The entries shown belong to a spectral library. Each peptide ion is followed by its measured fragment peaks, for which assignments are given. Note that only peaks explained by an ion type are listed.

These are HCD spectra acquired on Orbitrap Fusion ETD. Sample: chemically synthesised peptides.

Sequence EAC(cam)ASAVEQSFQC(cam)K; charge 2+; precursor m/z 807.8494
101.071	17	Q immonium
133.042	29	C(cam) immonium
201.086	19	b2
343.109	43	b3-H2O
435.204	28	y3
669.301	24	y5
797.352	38	y6
926.408	50	y7
1025.467	100	y8
1096.506	49	y9
1183.527	35	y10
1254.571	32	y11
Match confidence: 99%

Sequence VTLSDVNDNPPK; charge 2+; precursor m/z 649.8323
129.102	14	y1-H2O
130.086	5	y1-NH3
147.112	6	y1
173.128	41	a2
183.112	25	b2-H2O
187.143	17	int. TL-CO
197.128	4	int. TL-H2O
201.123	40	b2
215.139	7	int. TL
244.166	14	y2
296.196	25	b3-H2O
297.195	4	b3-H2O 13C
323.208	4	y3-H2O
341.218	60	y3
455.260	19	y4
570.290	5	y5
684.336	24	y6
783.401	29	y7
898.425	36	y8
899.441	6	y8 13C
985.456	100	y9
1098.544	56	y10
1199.604	5	y11
Match confidence: 99%